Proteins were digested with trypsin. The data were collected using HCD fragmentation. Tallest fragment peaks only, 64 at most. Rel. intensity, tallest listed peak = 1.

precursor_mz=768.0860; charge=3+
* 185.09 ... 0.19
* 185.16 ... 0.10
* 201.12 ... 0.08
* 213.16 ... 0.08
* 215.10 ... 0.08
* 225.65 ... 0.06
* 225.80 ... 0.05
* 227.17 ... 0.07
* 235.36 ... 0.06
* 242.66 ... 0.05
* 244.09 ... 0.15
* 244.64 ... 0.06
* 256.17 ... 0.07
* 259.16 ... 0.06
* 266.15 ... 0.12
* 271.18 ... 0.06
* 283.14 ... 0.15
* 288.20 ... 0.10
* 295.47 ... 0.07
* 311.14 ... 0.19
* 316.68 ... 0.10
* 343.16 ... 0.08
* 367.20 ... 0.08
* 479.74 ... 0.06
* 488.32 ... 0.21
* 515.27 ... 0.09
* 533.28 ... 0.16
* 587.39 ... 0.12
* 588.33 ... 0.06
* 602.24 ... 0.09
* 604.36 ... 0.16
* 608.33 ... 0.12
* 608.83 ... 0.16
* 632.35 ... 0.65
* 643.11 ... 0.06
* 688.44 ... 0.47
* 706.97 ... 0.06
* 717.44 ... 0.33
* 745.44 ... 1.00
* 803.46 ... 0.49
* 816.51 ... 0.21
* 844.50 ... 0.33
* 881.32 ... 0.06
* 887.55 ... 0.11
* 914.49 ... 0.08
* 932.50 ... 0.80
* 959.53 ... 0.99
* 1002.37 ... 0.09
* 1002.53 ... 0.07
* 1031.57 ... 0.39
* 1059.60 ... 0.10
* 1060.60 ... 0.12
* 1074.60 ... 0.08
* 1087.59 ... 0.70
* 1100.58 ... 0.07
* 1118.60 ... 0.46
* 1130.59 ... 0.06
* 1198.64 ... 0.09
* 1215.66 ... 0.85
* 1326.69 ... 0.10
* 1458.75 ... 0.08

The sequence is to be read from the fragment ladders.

Precursor (3+) at m/z 768.0860: neutral mass 2301.236 Da.

y ions in order from the C-terminus, measured from water plus a proton (19.018):
y2 288.20: +269.18 = perhaps L/I + R (order unknown)
y4 488.32: +200.12 = perhaps L/I + S, or T + V (order unknown)
y5 587.39: +99.07 = V
y6 688.44: +101.05 = T
y7 803.46: +115.02 = D
y8 932.50: +129.04 = E
y9 1031.57: +99.07 = V
y10 1118.60: +87.03 = S
y11 1215.66: +97.06 = P
y13 1458.75: +243.09 = perhaps D + Q, or E + N, or G + W (order unknown)
What is left from the last y ion to MH+: 843.49 = an unread stretch

b ions, from the N-terminus, starting at a proton (1.007):
b? 533.28: +532.27 = an unread stretch
b? 632.35: +99.07 = V
b? 745.44: +113.09 = L/I
b? 844.50: +99.06 = V
b? 959.53: +115.03 = D
b? 1087.59: +128.06 = Q

These steps get as far as <532.27>VLVDQPSVEDTV<200.12><269.18>, leaving the gaps open. Leu and Ile weigh the same, so both are written L.

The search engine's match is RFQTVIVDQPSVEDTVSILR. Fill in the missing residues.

532.27 = RFQT (calculated 532.276)
200.12 = SI (calculated 200.116)
269.18 = LR (calculated 269.185)
Its calculated mass is 2301.233 Da, and the precursor gives 2301.236.

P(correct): 0.99
Fragment assignments:
745.44 b6+
959.53 b8+
1215.66 y11+
932.50 y8+
1087.59 b9+
632.35 b5+
803.46 y7+
688.44 y6+
1118.60 y10+
1031.57 y9+
717.44 a6+
844.50 b7+
488.32 y4+
816.51 a7+
185.09 internal PS
533.28 b4+
608.83 y11++ 13C
604.36 a5+
244.09 internal DQ
608.33 y11++
587.39 y5+
1060.60 a9+ 13C
288.20 y2+
185.16 internal VI-CO
316.68 b5++
1059.60 a9+
1326.69 y12-NH3+
515.27 b4-H2O+
1198.64 y11-NH3+
213.16 internal VI
914.49 y8-H2O+
1458.75 y13+
343.16 internal VDQ
201.12 internal TV
215.10 internal VD
227.17 internal IL
271.18 y2-NH3+